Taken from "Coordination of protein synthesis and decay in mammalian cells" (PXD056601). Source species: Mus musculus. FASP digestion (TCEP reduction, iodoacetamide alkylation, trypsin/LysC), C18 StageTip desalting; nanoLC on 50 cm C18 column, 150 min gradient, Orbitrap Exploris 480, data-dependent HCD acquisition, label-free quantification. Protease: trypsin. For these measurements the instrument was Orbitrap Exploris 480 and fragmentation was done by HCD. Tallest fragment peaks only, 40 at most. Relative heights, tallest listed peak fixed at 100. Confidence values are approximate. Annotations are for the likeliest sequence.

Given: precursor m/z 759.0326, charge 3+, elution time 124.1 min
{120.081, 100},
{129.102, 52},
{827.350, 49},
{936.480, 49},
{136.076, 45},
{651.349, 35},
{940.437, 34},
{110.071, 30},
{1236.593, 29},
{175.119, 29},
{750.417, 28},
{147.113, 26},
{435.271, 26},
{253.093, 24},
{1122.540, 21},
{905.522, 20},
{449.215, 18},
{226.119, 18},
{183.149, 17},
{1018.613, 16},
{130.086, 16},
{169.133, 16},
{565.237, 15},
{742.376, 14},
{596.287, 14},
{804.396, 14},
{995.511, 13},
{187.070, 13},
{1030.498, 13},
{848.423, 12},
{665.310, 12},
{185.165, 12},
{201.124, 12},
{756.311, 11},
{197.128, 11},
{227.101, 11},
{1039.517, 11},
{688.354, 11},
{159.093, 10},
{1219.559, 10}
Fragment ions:
110.071 → imm(H)
120.081 → imm(F)
169.133 → internal-PV-CO
175.119 → y1
187.070 → internal-GE
197.128 → internal-PV
201.124 → internal-VT
253.093 → b2
435.271 → y3
449.215 → b4
596.287 → b5
651.349 → y5
688.354 → internal-PVFC(cam)AL
750.417 → y6
756.311 → b6
827.350 → b7
936.480 → y8
940.437 → b8
1039.517 → b9
1122.540 → y10
1219.559 → y11-NH3
1236.593 → y11
Top candidate: DHPVFC(cam)ALVNGEGEVTDFLR (almost certain)
Calculated monoisotopic mass: 2274.0739 Da; Precursor error: +0.9 ppm; Intensity explained: 63%; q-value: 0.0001